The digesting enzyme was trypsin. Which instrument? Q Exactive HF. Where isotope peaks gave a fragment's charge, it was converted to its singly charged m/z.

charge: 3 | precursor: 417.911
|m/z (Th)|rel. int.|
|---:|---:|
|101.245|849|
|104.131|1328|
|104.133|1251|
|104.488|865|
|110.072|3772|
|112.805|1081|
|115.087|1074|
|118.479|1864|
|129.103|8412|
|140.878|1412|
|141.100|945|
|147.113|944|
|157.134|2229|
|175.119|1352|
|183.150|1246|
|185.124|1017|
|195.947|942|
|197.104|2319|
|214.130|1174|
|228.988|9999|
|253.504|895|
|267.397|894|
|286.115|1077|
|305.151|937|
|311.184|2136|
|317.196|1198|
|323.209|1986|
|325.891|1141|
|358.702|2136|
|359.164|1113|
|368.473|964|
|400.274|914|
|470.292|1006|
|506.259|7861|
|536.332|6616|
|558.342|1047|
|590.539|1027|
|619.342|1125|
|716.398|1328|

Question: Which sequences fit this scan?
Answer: GRPPKPLGGGTSK
Conf.: 0.99

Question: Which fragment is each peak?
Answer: 147.113 (y1), 506.259 (y6), 619.342 (y7), 716.398 (y8), 358.702 (y8²⁺), 214.130 (b2), 311.184 (b3), 536.332 (b5), 317.196 (b6²⁺), 129.103 (y1-H2O), 197.104 (b2-NH3), 323.209 (internal PPK)

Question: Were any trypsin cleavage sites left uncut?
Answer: No, none.

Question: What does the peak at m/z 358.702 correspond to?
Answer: You are looking at y8²⁺ at m/z 358.702, which corresponds to the last 8 residues (PLGGGTSK), charge 2+.

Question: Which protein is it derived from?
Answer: Sister chromatid cohesion protein PDS5 homolog B (Pds5b, Q4VA53), residues 1289 to 1301.

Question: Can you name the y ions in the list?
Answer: y1, y6, y7 and y8.